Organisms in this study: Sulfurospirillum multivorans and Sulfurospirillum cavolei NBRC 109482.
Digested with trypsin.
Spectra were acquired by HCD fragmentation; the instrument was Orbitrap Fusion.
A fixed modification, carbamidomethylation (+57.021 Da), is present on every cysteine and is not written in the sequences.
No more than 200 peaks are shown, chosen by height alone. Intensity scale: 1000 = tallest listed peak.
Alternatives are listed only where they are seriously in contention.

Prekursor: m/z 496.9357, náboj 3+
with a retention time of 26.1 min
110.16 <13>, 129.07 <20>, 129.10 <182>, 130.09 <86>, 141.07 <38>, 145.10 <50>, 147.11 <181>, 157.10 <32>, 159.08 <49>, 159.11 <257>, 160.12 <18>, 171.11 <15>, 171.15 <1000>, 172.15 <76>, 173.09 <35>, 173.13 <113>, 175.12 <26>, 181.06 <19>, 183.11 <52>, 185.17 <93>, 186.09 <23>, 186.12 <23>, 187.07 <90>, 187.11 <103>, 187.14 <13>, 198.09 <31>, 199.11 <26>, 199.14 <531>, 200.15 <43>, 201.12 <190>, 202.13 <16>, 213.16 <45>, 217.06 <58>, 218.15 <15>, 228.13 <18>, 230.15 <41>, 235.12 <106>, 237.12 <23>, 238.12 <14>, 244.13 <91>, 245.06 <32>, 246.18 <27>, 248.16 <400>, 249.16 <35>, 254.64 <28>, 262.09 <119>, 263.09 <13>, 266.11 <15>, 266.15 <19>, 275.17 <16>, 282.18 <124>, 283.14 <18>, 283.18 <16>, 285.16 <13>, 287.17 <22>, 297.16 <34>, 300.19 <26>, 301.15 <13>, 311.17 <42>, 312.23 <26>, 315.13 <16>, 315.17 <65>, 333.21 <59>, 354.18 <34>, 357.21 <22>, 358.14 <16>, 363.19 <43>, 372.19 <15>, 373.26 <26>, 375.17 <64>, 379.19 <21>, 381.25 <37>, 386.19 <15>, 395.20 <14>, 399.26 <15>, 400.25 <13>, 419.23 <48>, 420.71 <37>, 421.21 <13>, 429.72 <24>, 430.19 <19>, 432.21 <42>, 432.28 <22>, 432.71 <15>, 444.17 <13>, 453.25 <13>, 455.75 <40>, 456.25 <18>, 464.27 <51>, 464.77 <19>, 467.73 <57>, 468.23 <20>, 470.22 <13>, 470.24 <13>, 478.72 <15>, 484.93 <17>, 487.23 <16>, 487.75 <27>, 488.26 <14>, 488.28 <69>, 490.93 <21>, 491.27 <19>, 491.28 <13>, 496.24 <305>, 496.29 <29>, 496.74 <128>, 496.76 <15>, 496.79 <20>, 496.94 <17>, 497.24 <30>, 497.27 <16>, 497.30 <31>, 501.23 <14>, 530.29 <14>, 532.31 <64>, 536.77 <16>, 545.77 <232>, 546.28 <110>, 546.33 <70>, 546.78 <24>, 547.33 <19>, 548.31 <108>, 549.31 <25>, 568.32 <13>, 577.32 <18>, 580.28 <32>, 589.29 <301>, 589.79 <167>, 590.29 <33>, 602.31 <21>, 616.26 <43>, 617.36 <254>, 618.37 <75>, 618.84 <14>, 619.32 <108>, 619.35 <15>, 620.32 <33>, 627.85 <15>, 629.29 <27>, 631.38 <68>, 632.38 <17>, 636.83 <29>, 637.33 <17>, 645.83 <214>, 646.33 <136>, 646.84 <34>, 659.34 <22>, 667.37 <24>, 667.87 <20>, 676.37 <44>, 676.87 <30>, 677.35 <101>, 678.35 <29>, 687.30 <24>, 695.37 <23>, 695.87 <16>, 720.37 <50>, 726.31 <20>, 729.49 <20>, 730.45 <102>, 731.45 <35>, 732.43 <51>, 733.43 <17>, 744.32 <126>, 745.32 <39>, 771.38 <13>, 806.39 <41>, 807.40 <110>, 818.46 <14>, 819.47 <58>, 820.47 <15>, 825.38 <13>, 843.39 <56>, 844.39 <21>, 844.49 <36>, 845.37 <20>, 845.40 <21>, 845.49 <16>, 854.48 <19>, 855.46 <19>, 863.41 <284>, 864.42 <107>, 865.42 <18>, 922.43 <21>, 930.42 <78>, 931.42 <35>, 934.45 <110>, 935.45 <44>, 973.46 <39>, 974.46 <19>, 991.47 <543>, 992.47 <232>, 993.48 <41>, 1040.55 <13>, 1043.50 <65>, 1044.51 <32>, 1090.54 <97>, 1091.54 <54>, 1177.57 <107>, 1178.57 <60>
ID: VVISVGAGEEGKDTK
Probability correct: 0.99
Modified residues: none; Chemical formula: C63H109N17O24; Calculated mass: 1487.7831 Da; Mass error: +1.4 ppm; Bonds covered: 14 of 14; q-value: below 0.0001; Species: Sulfurospirillum multivorans; Measured neutral mass: 1487.785 Da; Order not shown by the fragments: none
Labelled peaks: 147.11: y1+, 248.16: y2+, 363.19: y3+, 491.28: y4+, 548.31: y5+, 677.35: y6+, 806.39: y7+, 863.41: y8+, 432.21: y8++, 934.45: y9+, 467.73: y9++, 991.47: y10+, 1090.54: y11+, 545.77: y11++, 1177.57: y12+, 589.29: y12++, 645.83: y13++, 695.37: y14++, 199.14: b2+, 312.23: b3+, 399.26: b4+, 129.10: y1-H2O+, 130.09: y1-NH3+, 230.15: y2-H2O+, 173.09: y3-H2O++, 530.29: y5-H2O+, 659.34: y6-H2O+, 973.46: y10-H2O+, 487.23: y10-H2O++, 536.77: y11-H2O++, 580.28: y12-H2O++, 636.83: y13-H2O++, 381.25: b4-H2O+, 171.15: a2+, 490.93: precursor-H2O+++, 496.94: precursor+++, 129.07: int(GA), 157.10: int(VG), 159.08: int(GE-CO), 159.11: int(SV-CO), 173.13: int(IS-CO), 183.11: int(IS-H2O), 185.17: int(VI-CO), 186.09: int(GAG), 186.12: int(GK), 187.07: int(GE), 187.11: int(SV), 201.12: int(IS), 213.16: int(VI), 228.13: int(VGA), 244.13: int(KD), 282.18: int(VIS-H2O), 285.16: int(VGAG), 297.16: int(EGK-H2O), 300.19: int(VIS), 301.15: int(GKD), 315.13: int(GAGE), 315.17: int(EGK), 357.21: int(ISVG), 430.19: int(EGKD), 160.12: int(SV-CO) isotope, 172.15: a2+ isotope, 200.15: b2+ isotope, 202.13: int(IS) isotope, 249.16: y2+ isotope, 432.71: y8++ isotope, 468.23: y9++ isotope, 491.27: precursor-H2O+++ isotope, 497.27: precursor+++ isotope, 546.28: y11++ isotope, 546.78: y11++ 2nd isotope, 549.31: y5+ isotope, 589.79: y12++ isotope, 590.29: y12++ 2nd isotope, 637.33: y13-H2O++ isotope, 646.33: y13++ isotope, 646.84: y13++ 2nd isotope, 678.35: y6+ isotope, 695.87: y14++ isotope, 864.42: y8+ isotope, 865.42: y8+ 2nd isotope, 935.45: y9+ isotope, 974.46: y10-H2O+ isotope, 992.47: y10+ isotope, 993.48: y10+ 2nd isotope, 1091.54: y11+ isotope, 1178.57: y12+ isotope
Likely interfering peptide: M(ox)NIANVSVK (2+, m/z 496.27): 246.18: y2+, 262.09: b2+, 333.21: y3+, 375.17: b3+, 432.28: y4+, 546.33: y5+, 617.36: y6+, 730.45: y7+, 844.49: y8+